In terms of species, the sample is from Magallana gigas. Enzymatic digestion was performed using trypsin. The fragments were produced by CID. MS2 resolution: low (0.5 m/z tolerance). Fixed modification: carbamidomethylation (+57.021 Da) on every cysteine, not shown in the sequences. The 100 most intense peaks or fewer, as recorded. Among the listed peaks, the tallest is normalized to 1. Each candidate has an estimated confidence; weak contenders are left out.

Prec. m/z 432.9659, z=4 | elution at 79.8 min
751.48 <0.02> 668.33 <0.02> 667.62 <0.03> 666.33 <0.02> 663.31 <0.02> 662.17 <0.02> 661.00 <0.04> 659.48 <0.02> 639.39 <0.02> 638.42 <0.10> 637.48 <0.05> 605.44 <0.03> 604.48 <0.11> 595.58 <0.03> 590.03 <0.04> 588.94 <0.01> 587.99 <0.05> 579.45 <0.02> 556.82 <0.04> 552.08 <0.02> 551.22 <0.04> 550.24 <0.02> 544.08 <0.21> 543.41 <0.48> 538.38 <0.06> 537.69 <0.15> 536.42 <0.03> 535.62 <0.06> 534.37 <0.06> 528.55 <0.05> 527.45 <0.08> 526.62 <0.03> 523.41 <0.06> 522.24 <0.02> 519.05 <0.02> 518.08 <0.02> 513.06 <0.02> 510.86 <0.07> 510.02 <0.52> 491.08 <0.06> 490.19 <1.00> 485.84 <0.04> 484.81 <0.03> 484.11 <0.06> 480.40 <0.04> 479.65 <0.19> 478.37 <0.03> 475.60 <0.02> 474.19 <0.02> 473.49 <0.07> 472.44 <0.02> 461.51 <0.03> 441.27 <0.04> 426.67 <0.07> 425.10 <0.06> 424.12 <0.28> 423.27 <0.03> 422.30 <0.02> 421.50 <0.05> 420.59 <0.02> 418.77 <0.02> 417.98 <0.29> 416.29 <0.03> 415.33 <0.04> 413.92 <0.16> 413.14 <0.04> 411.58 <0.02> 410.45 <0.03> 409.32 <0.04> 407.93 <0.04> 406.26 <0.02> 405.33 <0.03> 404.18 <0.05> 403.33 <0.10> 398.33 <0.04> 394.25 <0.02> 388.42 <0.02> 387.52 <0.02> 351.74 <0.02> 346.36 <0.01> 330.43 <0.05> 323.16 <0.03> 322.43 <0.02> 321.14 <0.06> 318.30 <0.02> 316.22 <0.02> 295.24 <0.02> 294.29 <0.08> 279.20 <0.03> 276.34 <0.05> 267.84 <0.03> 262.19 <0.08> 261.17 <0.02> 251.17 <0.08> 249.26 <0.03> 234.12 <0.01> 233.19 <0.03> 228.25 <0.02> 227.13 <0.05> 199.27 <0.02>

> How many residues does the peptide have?
Residues: 13.

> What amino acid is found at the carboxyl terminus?
The residue is lysine (K).

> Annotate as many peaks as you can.
262.19 = b2 | 294.29 = y2 | 403.33 = y9^3 | 423.27 = y3 | 479.65 = b11^3 | 490.19 = y11^3 | 522.24 = b4 | 543.41 = y12^3 | 604.48 = y9^2

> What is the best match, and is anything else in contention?
TCFLHQYIDKEFK (0.99)